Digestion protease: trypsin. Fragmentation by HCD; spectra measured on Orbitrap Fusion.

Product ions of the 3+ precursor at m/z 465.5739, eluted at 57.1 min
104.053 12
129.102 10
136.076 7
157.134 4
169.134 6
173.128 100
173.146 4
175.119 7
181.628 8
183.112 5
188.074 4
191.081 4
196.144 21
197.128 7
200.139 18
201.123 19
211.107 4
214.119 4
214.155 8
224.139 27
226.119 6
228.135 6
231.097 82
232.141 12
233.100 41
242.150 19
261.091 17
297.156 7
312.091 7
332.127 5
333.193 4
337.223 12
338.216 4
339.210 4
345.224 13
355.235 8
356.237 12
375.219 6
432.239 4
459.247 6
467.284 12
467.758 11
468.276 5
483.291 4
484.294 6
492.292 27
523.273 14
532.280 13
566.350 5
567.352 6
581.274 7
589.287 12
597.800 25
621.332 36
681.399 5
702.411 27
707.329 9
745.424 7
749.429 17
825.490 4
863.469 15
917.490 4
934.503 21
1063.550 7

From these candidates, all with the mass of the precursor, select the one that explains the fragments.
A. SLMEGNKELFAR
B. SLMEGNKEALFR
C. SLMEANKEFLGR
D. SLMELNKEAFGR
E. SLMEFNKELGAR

C, namely SLMEANKEFLGR. The b and y ions that match come to 7 for A, 7 for B, 15 for C, 8 for D and 7 for E.

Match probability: 0.99
Marked peaks: 104.053 imm M | 173.128 a2 | 175.119 y1 | 183.112 b2-H2O | 201.123 b2 | 232.141 y2 | 261.091 internal ME | 332.127 internal MEA | 345.224 y3 | 375.219 y6^2+ | 432.239 y7^2+ | 459.247 y8-NH3^2+ | 467.758 y8^2+ | 492.292 y4 | 523.273 y9-H2O^2+ | 532.280 y9^2+ | 589.287 y10-NH3^2+ | 597.800 y10^2+ | 621.332 y5 | 749.429 y6 | 863.469 y7 | 917.490 y8-NH3 | 934.503 y8 | 1063.550 y9